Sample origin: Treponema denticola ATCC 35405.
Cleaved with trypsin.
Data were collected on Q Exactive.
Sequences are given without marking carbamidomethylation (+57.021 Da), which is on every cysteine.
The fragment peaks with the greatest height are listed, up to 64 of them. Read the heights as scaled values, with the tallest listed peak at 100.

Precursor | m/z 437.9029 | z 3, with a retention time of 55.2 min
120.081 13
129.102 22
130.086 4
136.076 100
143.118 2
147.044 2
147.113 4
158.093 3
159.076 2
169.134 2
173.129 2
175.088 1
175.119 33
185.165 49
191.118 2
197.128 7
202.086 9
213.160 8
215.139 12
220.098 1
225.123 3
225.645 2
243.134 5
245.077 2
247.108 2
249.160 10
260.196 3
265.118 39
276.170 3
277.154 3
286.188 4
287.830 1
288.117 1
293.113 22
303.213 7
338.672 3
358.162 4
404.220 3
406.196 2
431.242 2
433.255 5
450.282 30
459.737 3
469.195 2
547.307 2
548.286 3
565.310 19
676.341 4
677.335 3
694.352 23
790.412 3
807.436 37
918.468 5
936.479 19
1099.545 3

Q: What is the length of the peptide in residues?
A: 10 residues long.

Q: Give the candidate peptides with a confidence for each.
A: VIYELEDFKR - 0.99

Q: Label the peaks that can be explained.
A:
m/z 175.12: y1
m/z 303.21: y2
m/z 450.28: y3
m/z 225.65: y3++
m/z 565.31: y4
m/z 694.35: y5
m/z 807.44: y6
m/z 404.22: y6++
m/z 936.48: y7
m/z 1099.55: y8
m/z 213.16: b2
m/z 158.09: y1-NH3
m/z 286.19: y2-NH3
m/z 433.26: y3-NH3
m/z 548.29: y4-NH3
m/z 676.34: y5-H2O
m/z 338.67: y5-H2O++
m/z 790.41: y6-NH3
m/z 918.47: y7-H2O
m/z 459.74: y7-H2O++
m/z 185.17: a2
m/z 215.14: int. EL-CO
m/z 225.12: int. EL-H2O
m/z 243.13: int. EL
m/z 245.08: int. ED
m/z 249.16: int. IY-CO
m/z 265.12: int. YE-CO
m/z 276.17: int. FK
m/z 277.15: int. IY
m/z 293.11: int. YE
m/z 358.16: int. LED
m/z 406.20: int. IYE
m/z 120.08: F immonium
m/z 136.08: Y immonium

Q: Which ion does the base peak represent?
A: At m/z 136.076 the ion is Y immonium, which denotes the immonium ion of tyrosine.

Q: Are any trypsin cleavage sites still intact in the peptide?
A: 1 (after K9).

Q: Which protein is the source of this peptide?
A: TPR domain protein (TDE_2078, Q73KY9), residues 59 to 68.